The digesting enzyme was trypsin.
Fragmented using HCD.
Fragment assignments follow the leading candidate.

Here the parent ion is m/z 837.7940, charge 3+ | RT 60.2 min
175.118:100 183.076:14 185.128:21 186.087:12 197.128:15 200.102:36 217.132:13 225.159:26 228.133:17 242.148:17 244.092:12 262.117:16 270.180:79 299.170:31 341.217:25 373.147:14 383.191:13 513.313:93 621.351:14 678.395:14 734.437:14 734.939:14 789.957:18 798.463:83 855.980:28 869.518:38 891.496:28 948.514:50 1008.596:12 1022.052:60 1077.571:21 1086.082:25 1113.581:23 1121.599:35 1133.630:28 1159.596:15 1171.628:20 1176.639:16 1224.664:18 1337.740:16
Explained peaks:
mz,ion
175.118,y(1)
513.313,y(9)++
798.463,y(14)++
270.180,b(3)
1022.052,y(18)++
948.514,y(17)++
869.518,y(8)
200.102,internal AQ
1121.599,y(20)++
299.170,internal VAQ
855.980,y(15)++
891.496,y(16)++
341.217,b(4)
1086.082,y(19)++
185.128,internal AL
1077.571,y(19)-NH3++
789.957,y(14)-NH3++
1224.664,y(11)-NH3
228.133,internal QV
242.148,internal QL
262.117,internal FN
1337.740,y(12)-NH3
621.351,y(11)++
734.939,y(13)++ M+1
734.437,y(13)++
186.087,internal NA
1008.596,y(9)-NH3
244.092,internal DQ
Best match: AVVAQFNADQLLTDRPQVSALVR (0.99)
Modified residues: none; Formula: C110H183N33O34; Monoisotopic mass: 2510.3605 Da; Precursor error: -0.1 ppm; Share of listed intensity explained: 82%; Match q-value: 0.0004; Neutral mass: 2510.360 Da; Order not fixed by the main ion series: A1-V3, T13-D14, P16-V22